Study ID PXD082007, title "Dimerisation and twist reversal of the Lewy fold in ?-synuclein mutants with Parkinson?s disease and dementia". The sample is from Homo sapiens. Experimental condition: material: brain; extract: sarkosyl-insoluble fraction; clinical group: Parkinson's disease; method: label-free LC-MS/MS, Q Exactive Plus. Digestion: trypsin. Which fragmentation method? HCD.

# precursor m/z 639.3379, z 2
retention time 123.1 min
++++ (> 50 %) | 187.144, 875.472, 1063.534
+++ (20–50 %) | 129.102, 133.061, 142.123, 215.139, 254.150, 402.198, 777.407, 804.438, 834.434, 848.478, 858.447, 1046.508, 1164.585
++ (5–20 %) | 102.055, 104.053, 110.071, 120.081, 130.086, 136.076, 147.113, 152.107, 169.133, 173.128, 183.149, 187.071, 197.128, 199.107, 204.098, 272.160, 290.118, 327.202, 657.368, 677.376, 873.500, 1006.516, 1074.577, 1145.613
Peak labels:
mz,ion
133.061,y1
204.098,y2
402.198,y4
657.368,y6
804.438,y7
875.472,y8
1006.516,y9
1063.534,y10
1164.585,y11
215.139,b2
272.160,b3
777.407,b7
1074.577,b10
1145.613,b11
187.071,y2-NH3
858.447,y8-NH3
1046.508,y10-NH3
197.128,b2-H2O
254.150,b3-H2O
187.144,a2
199.107,PT internal
290.118,TGM internal
104.053,Imm-M
120.081,Imm-F
Likeliest peptide: LTGMAFRVPTAN
Certainty: 0.99
Modified residues: none; Chemical formula: C56H92N16O16S; Monoisotopic mass: 1276.6598 Da; Precursor mass error: +1.1 ppm; Share of listed intensity explained: 73%; Bonds covered: 10 of 11; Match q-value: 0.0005; Neutral mass: 1276.661 Da